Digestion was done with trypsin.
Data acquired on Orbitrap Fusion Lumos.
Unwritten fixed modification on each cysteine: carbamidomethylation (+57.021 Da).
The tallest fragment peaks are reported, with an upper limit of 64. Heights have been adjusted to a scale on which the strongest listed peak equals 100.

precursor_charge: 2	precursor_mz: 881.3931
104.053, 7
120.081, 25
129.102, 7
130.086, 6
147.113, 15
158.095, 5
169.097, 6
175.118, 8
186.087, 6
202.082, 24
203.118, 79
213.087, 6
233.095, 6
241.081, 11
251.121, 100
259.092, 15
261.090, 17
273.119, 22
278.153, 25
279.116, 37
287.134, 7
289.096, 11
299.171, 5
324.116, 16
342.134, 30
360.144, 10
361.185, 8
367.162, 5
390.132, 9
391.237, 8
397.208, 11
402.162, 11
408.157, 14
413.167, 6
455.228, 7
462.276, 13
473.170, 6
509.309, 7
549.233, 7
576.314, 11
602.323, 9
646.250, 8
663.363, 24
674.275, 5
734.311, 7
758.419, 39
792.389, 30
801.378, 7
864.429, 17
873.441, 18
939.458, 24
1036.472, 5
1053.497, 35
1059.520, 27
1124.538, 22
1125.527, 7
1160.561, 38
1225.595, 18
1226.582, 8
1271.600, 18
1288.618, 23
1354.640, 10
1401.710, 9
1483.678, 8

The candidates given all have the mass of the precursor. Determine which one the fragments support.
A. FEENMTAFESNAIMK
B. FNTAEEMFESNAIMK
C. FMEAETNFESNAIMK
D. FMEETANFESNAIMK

Answer: D

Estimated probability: 0.99
Fragment assignments: 147.113 is y1 | 278.153 is y2 | 391.237 is y3 | 462.276 is y4 | 576.314 is y5 | 792.389 is y7 | 939.458 is y8 | 1053.497 is y9 | 1124.538 is y10 | 1225.595 is y11 | 1354.640 is y12 | 1483.678 is y13 | 279.116 is b2 | 408.157 is b3 | 129.102 is y1-H2O | 130.086 is y1-NH3 | 1036.472 is y9-NH3 | 251.121 is a2 | 273.119 is internal-SNA | 287.134 is internal-TAN | 299.171 is internal-NAI | 390.132 is internal-MEE | 402.162 is internal-ESNA | 104.053 is imm. M | 120.081 is imm. F